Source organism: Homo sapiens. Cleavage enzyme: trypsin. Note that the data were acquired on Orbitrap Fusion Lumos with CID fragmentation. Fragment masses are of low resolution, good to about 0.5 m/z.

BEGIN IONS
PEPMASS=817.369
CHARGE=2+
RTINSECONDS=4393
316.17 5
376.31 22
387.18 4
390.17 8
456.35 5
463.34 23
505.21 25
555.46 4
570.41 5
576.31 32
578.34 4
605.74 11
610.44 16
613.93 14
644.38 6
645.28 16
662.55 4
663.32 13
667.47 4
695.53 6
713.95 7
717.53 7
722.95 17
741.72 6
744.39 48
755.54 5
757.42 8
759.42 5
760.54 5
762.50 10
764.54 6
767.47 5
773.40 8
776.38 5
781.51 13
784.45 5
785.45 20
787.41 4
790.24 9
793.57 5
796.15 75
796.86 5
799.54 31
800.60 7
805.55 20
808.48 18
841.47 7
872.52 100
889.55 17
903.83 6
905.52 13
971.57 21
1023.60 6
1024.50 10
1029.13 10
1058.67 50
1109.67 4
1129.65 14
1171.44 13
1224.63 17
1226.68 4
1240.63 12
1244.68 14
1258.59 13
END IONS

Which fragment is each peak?
376.31 [y1]; 390.17 [b3]; 463.34 [y2]; 505.21 [b4]; 576.31 [b5]; 610.44 [y3]; 613.93 [y9-H2O²⁺]; 645.28 [b6-H2O]; 663.32 [b6]; 713.95 [y11-H2O²⁺]; 722.95 [y11²⁺]; 744.39 [b7-H2O]; 757.42 [y4]; 762.50 [b7]; 808.48 [precursor-H2O²⁺]; 872.52 [y5]; 971.57 [y6]; 1024.50 [b9]; 1058.67 [y7]; 1129.65 [y8]; 1171.44 [b10]; 1226.68 [y9-H2O]; 1244.68 [y9]; 1258.59 [b11]

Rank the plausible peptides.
{"[Acetyl]-M[Oxidation]EADASVDM[Oxidation]FSK[TMT6plex]": "almost certain"}

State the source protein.
Thioredoxin domain-containing protein 9 (TXNDC9, O14530), residues 1 to 12.

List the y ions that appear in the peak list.
y1, y2, y3, y4, y5, y6, y7, y8, y9 and y11.

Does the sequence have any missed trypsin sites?
No missed sites.

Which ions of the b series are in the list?
b3, b4, b5, b6, b7, b9, b10 and b11.